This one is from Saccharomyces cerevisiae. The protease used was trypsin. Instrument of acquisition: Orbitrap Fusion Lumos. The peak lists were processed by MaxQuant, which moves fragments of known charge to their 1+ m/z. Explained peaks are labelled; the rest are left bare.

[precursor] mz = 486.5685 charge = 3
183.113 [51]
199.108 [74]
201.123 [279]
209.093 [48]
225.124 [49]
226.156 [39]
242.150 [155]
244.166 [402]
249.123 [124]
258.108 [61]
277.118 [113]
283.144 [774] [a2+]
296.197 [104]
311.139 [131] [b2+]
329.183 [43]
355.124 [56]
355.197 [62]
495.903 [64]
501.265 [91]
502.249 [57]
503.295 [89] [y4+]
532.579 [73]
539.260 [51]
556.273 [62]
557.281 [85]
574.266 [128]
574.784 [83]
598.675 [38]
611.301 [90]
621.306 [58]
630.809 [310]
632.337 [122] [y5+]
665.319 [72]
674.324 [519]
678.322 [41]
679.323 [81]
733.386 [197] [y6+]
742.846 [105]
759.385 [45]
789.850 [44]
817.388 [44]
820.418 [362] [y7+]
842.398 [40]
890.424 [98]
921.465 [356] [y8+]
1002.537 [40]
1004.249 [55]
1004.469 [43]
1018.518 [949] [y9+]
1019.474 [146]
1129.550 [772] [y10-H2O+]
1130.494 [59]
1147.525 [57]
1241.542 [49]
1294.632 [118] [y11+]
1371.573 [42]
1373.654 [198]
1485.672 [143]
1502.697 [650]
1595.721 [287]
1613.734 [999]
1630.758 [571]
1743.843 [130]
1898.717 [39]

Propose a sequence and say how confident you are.
YFEPTSTENNKK - 99%

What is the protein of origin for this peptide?
Proteasome component ECM29 (ECM29, P38737), residues 1473 to 1484.

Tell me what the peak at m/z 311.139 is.
It is b2+ at m/z 311.139: the first 2 residues (YF), charge 1+.